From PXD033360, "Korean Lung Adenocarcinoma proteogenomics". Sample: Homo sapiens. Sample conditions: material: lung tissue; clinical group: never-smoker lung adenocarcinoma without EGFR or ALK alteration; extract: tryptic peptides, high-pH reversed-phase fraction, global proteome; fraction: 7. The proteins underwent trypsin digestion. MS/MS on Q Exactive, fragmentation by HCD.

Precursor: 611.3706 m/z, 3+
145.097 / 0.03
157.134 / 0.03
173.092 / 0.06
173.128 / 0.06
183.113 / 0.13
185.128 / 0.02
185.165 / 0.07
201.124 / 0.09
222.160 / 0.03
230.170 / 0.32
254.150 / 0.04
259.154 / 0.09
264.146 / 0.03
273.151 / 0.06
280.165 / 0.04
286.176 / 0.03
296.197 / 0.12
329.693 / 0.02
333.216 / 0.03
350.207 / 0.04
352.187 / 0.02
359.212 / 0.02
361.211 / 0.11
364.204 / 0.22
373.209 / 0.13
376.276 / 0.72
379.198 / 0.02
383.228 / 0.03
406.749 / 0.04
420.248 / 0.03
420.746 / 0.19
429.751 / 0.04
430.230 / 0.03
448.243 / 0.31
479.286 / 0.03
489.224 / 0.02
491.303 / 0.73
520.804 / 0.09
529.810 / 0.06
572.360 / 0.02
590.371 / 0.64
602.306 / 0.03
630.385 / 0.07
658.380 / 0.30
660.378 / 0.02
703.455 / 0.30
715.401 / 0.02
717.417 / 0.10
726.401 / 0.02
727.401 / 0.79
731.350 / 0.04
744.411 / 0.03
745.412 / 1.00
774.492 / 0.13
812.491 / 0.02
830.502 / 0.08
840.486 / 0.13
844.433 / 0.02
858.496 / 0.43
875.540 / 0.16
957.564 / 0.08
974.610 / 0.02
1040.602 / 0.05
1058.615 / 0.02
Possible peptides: {"(tmt)-MSPLSIVTALVDK(tmt)": "firm"}
Error: +0.3 ppm
Explained intensity: 81%
Protein: Acyl-coenzyme A thioesterase 9, mitochondrial (ACOT9, Q9Y305)
Protein positions: 139-151
Organism: Homo sapiens
Matched peaks: int(TA-CO) at 145.097, int(AL-CO) at 157.134, int(TA) at 173.092, int(LS-CO) at 173.128, int(LS-H2O) at 183.113, int(AL) at 185.128, int(LS) at 201.124, tag ion at 230.170, int(TAL) at 286.176, a1 at 333.216, b1 at 361.211, y1 at 376.276, a2 at 420.248, b2-H2O at 430.230, b2 at 448.243, y2 at 491.303, y3-H2O at 572.360, y3 at 590.371, a4 at 630.385, b4 at 658.380, y4 at 703.455, a5 at 717.417, b5-H2O at 727.401, b5 at 745.412, y5 at 774.492, a6 at 830.502, b6-H2O at 840.486, b6 at 858.496, y6 at 875.540, b7 at 957.564, y7 at 974.610, b8-H2O at 1040.602, b8 at 1058.615